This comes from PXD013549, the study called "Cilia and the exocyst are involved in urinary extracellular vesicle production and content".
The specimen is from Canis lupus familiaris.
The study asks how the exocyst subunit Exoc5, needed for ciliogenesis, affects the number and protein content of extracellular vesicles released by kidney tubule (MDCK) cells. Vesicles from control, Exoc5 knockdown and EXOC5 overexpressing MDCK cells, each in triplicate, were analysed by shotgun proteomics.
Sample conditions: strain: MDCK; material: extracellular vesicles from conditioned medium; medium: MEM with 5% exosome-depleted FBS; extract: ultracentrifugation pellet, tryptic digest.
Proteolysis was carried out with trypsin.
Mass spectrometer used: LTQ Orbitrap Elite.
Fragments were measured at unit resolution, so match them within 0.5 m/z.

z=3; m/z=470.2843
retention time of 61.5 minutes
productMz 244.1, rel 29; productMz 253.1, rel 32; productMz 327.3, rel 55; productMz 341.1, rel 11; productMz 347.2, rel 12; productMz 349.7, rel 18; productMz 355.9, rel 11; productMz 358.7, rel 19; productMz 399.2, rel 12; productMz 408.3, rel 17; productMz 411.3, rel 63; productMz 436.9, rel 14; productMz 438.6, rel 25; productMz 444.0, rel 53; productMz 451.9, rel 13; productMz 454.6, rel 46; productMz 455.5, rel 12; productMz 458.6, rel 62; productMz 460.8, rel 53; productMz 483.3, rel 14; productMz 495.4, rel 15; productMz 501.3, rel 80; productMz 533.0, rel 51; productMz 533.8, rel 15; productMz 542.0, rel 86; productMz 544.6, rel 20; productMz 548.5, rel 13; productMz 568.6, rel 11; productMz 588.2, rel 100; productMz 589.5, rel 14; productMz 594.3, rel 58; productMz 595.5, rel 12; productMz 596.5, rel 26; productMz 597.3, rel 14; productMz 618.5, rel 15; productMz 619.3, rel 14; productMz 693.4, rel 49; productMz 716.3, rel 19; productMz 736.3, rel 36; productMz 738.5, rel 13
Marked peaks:
b2	327.3
b6^2	347.2
y7^2	358.7
y8^2	408.3
b7^2	411.3
b8^2	454.6
b9^2 or y5-H2O	483.3
y5	501.3
y11^2	542.0
b11^2	568.6
y6	588.2
b5	594.3
b5 iso1	595.5
b6	693.4
y7	716.3
Hits:
#1 (cam)-LRPGIVQSGGIVR	0.40
Neutral mass: 1407.831 Da